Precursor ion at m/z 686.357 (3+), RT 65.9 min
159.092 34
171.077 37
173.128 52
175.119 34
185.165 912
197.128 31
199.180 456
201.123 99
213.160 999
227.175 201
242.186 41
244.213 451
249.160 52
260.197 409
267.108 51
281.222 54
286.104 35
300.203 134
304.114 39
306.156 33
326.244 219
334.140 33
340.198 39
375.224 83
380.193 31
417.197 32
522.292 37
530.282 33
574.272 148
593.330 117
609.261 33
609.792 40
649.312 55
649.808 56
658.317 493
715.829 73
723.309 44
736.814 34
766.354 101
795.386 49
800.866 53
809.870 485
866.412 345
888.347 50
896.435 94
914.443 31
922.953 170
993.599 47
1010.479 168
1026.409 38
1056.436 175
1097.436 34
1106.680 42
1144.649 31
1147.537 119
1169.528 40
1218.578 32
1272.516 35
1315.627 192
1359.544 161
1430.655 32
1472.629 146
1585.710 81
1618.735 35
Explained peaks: 260.197 [y2], 375.224 [y3], 522.292 [y4], 593.330 [y5], 795.386 [y7], 896.435 [y8], 1010.479 [y9], 1147.537 [y10], 574.272 [y10^2], 1218.578 [y11], 609.792 [y11^2], 1315.627 [y12], 658.317 [y12^2], 1430.655 [y13], 715.829 [y13^2], 766.354 [y14^2], 1618.735 [y15], 809.870 [y15^2], 866.412 [y16^2], 922.953 [y17^2], 213.160 [b2], 326.244 [b3], 242.186 [y2-18], 649.312 [y12-18^2], 649.808 [y12-17^2], 800.866 [y15-18^2], 914.443 [y17-17^2], 185.165 [a2], 173.128 [int IS-28], 199.180 [int LI-28], 201.123 [int IS], 227.175 [int LI], 286.104 [int STD-18], 304.114 [int STD], 306.156 [int PAH], 334.140 [int DAF], 417.197 [int ISTD]
Likeliest peptide: VLIISTDPAHNTSDAFDIK (99%)
PTMs: none
Formula: C91H145N23O31
Monoisotopic mass: 2056.0477 Da
Protein: ATPase ASNA1 homolog (EHI_177400, C4LY44)
Precursor neutral mass: 2056.049 Da
Order not fixed by the main ion series: V1-L2, S13-D14, I18-K19

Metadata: Sample origin: Entamoeba histolytica HM-1:IMSS. Cleaved with trypsin. The instrument in this experiment was Orbitrap Fusion Lumos.